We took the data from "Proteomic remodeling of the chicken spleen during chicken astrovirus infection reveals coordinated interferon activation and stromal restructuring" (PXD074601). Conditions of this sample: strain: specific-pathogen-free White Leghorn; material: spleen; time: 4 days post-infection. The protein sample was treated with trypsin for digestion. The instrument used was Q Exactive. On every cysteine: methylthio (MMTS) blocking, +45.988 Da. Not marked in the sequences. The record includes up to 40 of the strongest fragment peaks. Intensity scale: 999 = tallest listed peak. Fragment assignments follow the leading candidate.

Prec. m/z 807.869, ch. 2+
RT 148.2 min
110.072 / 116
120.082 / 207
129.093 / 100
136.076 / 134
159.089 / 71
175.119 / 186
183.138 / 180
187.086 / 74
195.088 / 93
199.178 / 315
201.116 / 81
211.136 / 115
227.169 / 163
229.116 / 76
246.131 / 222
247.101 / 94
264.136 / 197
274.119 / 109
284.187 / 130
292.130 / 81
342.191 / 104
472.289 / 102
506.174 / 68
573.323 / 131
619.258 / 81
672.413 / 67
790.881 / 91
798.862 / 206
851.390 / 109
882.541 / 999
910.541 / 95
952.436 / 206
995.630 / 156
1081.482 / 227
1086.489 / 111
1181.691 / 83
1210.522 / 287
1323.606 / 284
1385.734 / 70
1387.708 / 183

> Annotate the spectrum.
  175.12 y1
  851.39 y6
  952.44 y7
  1081.48 y8
  1210.52 y9
  1323.61 y10
  292.13 b2
  274.12 b2-18
  264.14 a2
  798.86 precursor-18^2
  136.08 Imm-Y

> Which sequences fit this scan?
* QYLEETCVEWLR (0.99)

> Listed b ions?
b2.

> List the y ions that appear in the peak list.
y1, y6, y7, y8, y9 and y10.

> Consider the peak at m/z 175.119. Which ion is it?
At m/z 175.119: y1, corresponding to the last residue (R), charge 1+.

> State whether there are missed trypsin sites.
No missed cleavages.